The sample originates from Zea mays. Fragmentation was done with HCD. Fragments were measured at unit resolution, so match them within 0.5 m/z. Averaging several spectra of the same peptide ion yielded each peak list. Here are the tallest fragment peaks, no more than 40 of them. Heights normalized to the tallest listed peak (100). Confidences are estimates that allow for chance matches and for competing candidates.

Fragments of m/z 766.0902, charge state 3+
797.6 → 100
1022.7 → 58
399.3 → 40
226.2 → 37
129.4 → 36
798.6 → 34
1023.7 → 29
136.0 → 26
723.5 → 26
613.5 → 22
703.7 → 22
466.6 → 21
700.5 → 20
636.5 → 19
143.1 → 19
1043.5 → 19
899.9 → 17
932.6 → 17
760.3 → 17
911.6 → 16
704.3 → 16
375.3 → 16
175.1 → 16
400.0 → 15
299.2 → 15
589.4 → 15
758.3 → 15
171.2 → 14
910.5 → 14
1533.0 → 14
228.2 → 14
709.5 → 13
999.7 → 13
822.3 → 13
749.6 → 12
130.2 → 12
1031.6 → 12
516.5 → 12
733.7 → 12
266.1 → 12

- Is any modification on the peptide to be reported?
  No.

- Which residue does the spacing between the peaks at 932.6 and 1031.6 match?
  Observed difference: 99.0. Matching residue: valine (V). Residue mass: 99.1.

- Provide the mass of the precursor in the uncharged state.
  2295.249 Da; that is (m/z − 1.00728) times 3.

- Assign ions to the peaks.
  797.6 [y7], 1022.7 [y9], 399.3 [y11 3+ or y7 2+], 798.6 [y7 isotope], 1023.7 [y9 isotope], 700.5 [y6], 636.5 [b6], 899.9 [y17 2+], 932.6 [b9], 760.3 [precursor-H2O 3+], 175.1 [y1], 299.2 [b3], 758.3 [y15-H2O 2+], 171.2 [b2], 1533.0 [y15], 709.5 [y14-H2O 2+ or y20 3+], 999.7 [y19 2+], 1031.6 [b10], 516.5 [b10 2+]

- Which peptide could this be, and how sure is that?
  AVQAEHQPAVAATPKPPALPFR
Estimated confidence: 99%
Could also be: none

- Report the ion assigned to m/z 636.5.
  That's b6 at m/z 636.5, in other words the first 6 residues (AVQAEH), charge 1+.

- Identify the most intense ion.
  m/z 797.6 is assigned as y7, that is, the last 7 residues (PPALPFR), charge 1+.

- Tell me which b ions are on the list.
  b2, b3, b6, b9 and b10.

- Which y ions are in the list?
  y1, y6, y7, y9, y15, y17 and y19.